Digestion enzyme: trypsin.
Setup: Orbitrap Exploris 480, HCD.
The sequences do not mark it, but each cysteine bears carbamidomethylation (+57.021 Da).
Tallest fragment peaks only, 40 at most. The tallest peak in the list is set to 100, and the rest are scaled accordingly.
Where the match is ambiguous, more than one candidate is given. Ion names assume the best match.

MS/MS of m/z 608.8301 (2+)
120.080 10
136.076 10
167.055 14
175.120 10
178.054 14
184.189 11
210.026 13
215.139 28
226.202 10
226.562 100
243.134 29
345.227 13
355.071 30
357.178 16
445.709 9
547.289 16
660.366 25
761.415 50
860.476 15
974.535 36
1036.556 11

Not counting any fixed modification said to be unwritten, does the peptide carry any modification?
No, none to report.

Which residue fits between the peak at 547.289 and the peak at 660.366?
The difference is 113.077, which corresponds to leucine or isoleucine (L/I), residue mass 113.084.

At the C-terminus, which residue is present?
Arginine, R.

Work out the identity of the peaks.
761.415 (y(7)), 974.535 (y(9)), 243.134 (b(2)), 215.139 (a(2)), 660.366 (y(6)), 357.178 (b(3)), 547.289 (y(5)), 860.476 (y(8)), 345.227 (y(3)), 175.120 (y(1))

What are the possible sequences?
LENVTISDLGR (prob. 99%)

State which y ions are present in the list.
y1, y3, y5, y6, y7, y8 and y9.